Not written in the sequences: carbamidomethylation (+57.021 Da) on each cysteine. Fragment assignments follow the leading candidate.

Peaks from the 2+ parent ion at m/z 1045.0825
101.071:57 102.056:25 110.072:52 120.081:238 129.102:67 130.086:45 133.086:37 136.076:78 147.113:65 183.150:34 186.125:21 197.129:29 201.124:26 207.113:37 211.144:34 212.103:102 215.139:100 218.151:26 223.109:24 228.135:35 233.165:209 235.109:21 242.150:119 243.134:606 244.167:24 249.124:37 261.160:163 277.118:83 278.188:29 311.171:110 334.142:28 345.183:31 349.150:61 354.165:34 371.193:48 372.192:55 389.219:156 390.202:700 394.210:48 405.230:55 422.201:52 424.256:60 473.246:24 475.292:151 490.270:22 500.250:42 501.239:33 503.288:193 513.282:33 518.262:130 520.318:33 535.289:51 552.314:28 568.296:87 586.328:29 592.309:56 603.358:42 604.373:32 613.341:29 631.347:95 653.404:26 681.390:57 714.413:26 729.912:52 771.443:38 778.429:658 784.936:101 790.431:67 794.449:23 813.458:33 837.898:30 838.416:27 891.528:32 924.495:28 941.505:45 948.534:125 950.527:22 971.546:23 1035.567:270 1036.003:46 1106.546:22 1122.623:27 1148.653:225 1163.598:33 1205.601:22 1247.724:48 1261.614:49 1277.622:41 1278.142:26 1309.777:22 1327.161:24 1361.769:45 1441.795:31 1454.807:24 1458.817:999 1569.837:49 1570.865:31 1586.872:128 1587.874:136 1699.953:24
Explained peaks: 1458.817 is y13; 390.202 is b3; 778.429 is y6; 243.134 is b2; 1035.567 is y9; 120.081 is imm F; 1148.653 is y10; 233.165 is internal FI-CO; 503.288 is b4; 261.160 is internal FI; 389.219 is internal FIQ; 475.292 is a4; 1587.874 is y14 M+1; 518.262 is internal EFIQ; 1586.872 is y14; 948.534 is y8; 242.150 is internal IQ; 311.171 is internal PNV; 212.103 is internal PN; 784.936 is y14-H2O++; 215.139 is a2; 631.347 is b5; 568.296 is y4; 277.118 is internal EF; 136.076 is imm Y; 424.256 is internal PNVI; 681.390 is y12++; 101.071 is imm Q; 372.192 is b3-H2O; 405.230 is y3; 729.912 is y13++; 1569.837 is y14-NH3; 1247.724 is y11; 1361.769 is y12; 941.505 is b8; 249.124 is y2; 183.150 is internal IP-CO; 211.144 is internal IP; 891.528 is y7; 1441.795 is y13-NH3; 613.341 is b5-H2O; 924.495 is b8-NH3; 201.124 is internal IS; 102.056 is imm E; 1699.953 is y15
Proposed sequence: LEFIQPNVISGIPIYRVM (0.99)
Mods: none; Molecular formula: C98H157N23O25S; Precursor error: +3.0 ppm; Bonds covered: 14 of 17; Species: Homo sapiens

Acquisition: The sample was taken from Homo sapiens. Sample conditions: method: Q Exactive, LC-MS/MS. Fragmentation technique: HCD.